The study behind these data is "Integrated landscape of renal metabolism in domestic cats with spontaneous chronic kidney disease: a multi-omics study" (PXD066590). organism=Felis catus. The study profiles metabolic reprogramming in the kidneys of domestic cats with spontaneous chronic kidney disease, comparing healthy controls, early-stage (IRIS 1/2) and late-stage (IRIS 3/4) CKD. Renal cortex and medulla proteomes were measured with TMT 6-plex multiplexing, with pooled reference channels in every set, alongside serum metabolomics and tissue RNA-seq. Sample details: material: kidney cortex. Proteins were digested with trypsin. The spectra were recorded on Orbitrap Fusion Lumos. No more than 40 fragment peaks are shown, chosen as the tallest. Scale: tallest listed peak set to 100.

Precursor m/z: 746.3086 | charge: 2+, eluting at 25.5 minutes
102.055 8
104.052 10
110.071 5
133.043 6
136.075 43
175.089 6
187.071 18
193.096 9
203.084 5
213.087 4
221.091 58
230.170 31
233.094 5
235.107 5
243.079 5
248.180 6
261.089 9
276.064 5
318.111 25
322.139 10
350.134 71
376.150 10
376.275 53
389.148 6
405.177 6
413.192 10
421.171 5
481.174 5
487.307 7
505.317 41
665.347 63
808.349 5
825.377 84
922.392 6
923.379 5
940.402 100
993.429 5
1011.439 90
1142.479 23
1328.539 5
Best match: YGEMADC(+57.02)C(+57.02)EK(+229.16)
Conf.: confident
PTMs: carbamidomethylation on C7, carbamidomethylation on C8 and a TMT 6/10/11-plex tag on K10
Formula: C57[13C]4H95N14[15N]O22S3
Calculated mass: 1490.6043 Da
Intensity explained: 94%
Cleavages seen: 9 of 9
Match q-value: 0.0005
Protein: Albumin (ALB, P49064)
Taxon: Felis catus
Measured neutral mass: 1490.603 Da
Stretches of unproven order: none
Fragment assignments:
  102.055 immonium E
  104.052 immonium M
  133.043 immonium C(cam)
  136.075 immonium Y
  175.089 internal MA-CO
  187.071 internal GE
  193.096 a2
  203.084 internal MA
  221.091 b2
  230.170 cleaved tag
  233.094 internal EM-CO
  243.079 internal EM-H2O
  261.089 internal EM
  276.064 internal DC(+57.02)
  318.111 internal GEM
  322.139 a3
  350.134 b3
  376.275 y1
  389.148 internal GEMA
  481.174 b4
  487.307 y2-H2O
  505.317 y2
  665.347 y3
  808.349 y4-NH3
  825.377 y4
  922.392 y5-H2O
  923.379 y5-NH3
  940.402 y5
  993.429 y6-H2O
  1011.439 y6
  1142.479 y7
  1328.539 y9